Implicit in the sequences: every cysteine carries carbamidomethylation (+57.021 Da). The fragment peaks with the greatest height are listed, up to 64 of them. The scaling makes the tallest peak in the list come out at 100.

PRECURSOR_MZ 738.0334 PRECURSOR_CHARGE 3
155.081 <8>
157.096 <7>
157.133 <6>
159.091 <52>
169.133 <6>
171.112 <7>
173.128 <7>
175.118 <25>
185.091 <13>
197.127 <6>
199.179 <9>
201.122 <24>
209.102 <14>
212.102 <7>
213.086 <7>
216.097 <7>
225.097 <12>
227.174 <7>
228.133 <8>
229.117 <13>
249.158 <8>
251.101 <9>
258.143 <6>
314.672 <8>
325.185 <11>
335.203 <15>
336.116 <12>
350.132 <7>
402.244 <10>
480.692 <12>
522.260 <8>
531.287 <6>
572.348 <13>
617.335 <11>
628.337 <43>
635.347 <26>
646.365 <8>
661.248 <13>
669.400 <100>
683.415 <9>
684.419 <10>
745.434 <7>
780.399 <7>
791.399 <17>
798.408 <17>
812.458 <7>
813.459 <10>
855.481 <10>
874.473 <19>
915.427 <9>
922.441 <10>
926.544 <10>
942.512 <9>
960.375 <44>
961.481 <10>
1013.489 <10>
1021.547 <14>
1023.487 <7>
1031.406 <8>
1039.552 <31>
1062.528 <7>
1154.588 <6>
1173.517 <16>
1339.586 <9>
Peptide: HSPSLIYMEDPSWPGLGAVR
Est. probability: 99%
Mods: none
Calculated monoisotopic mass: 2211.0783 Da
Precursor mass error: +0.0 ppm
Cleavages seen: 12 of 19
Species: Sparus aurata
Stretches of unproven order: H1-S2, P3-L5, M8-E9, G15-L16, G17-V19
Identified fragments: PG internal 155.081; SP-28 internal 157.096; imm(W) 159.091; GL internal 171.112; SL-28 internal 173.128; y1 175.118; SP internal 185.091; LI-28 internal 199.179; SL internal 201.122; DP internal 213.086; b2 225.097; LI internal 227.174; GLG internal 228.133; PGLG internal 325.185; y7^2 335.203; y4 402.244; b5 522.260; y6 572.348; b6-18 617.335; b6 635.347; y7 669.400; b7-18 780.399; b7 798.408; y8 855.481; y9 942.512; y10-18 1021.547; y11 1154.588; b10 1173.517; b12-18 1339.586

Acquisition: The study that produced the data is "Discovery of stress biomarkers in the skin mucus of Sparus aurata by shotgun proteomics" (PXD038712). Sample organism: Sparus aurata. Sample conditions: material: skin mucus; treatment: hypoxia. For digestion, trypsin was used. Data acquired on Q Exactive.